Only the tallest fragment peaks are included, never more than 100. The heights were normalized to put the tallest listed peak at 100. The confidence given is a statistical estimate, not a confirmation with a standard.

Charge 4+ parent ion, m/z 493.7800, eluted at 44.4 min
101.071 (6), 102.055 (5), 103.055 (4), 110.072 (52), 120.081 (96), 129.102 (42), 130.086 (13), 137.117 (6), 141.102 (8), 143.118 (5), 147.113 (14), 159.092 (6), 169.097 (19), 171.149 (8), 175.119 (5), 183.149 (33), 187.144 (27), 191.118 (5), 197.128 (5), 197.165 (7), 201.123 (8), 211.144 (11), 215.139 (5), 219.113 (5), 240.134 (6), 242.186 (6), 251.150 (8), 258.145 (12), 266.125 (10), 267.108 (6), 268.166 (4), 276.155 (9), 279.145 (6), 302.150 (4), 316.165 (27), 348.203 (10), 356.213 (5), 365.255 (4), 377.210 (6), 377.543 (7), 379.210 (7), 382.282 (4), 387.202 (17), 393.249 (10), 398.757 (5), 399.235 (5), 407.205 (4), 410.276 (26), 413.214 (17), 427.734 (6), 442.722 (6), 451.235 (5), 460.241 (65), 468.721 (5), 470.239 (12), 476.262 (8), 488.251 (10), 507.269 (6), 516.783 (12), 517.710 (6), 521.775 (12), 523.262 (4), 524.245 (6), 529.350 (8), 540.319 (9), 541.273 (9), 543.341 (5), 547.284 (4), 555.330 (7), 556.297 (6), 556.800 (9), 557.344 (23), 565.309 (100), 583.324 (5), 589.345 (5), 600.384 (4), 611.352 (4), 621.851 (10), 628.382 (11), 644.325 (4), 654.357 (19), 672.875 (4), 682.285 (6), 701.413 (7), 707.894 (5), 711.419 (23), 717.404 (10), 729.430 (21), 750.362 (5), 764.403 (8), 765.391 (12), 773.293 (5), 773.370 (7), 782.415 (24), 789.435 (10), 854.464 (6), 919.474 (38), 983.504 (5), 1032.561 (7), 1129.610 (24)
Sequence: KLPAFATIPIHQLQHEK at M+1, 90%
PTMs: none | Monoisotopic mass: 1970.1102 Da | Explained intensity: 82% | From protein: E3 ubiquitin-protein ligase ZNF598 (ZNF598, Q86UK7) | Stretches of unproven order: K1-L2, P3-A4
Assigned peaks:
- 101.071: Q immonium
- 102.055: E immonium
- 110.072: H immonium
- 120.081: F immonium
- 129.102: y1-H2O
- 130.086: y1-NH3
- 141.102: int(PA-CO)
- 147.113: y1
- 169.097: int(PA)
- 183.149: int(LP-CO)
- 187.144: int(TI-CO)
- 191.118: int(AF-CO)
- 197.128: b4-NH3 2+
- 211.144: int(LP)
- 215.139: int(TI)
- 219.113: int(AF)
- 242.186: b2
- 251.150: int(IH)
- 258.145: y2-H2O
- 266.125: int(HQ)
- 267.108: int(HE)
- 276.155: y2
- 316.165: int(PAF)
- 348.203: int(PIH)
- 356.213: b7-H2O 2+
- 377.210: y9 3+
- 377.543: y9 3+ isotope
- 379.210: int(IHQ)
- 382.282: a4
- 387.202: int(PAFA)
- 393.249: b4-NH3
- 410.276: b4
- 413.214: y3
- 451.235: y7-H2O 2+
- 460.241: y7 2+
- 476.262: int(PIHQ)
- 488.251: int(PAFAT)
- 507.269: int(HQLQ)
- 516.783: y8 2+
- 523.262: y4-H2O
- 524.245: y4-NH3
- 529.350: a5
- 540.319: b5-NH3
- 541.273: y4
- 556.800: y9-NH3 2+
- 557.344: b5
- 565.309: y9 2+
- 589.345: int(PIHQL)
- 600.384: a6
- 611.352: b6-NH3
- 621.851: y10 2+
- 628.382: b6
- 654.357: y5
- 707.894: y12 2+
- 711.419: b7-H2O
- 717.404: int(PIHQLQ)
- 729.430: b7
- 764.403: y6-H2O
- 765.391: y6-NH3
- 782.415: y6
- 919.474: y7
- 1032.561: y8
- 1129.610: y9

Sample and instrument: The sample is from Homo sapiens. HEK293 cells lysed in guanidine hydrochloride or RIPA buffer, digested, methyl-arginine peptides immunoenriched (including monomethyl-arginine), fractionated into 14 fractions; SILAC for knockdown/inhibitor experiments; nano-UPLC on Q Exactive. Experimental condition: strain: HEK293; material: cells; extract: total proteome; method: SILAC labelling; fraction: 10. Protease used: trypsin. Fragment ions were generated by HCD.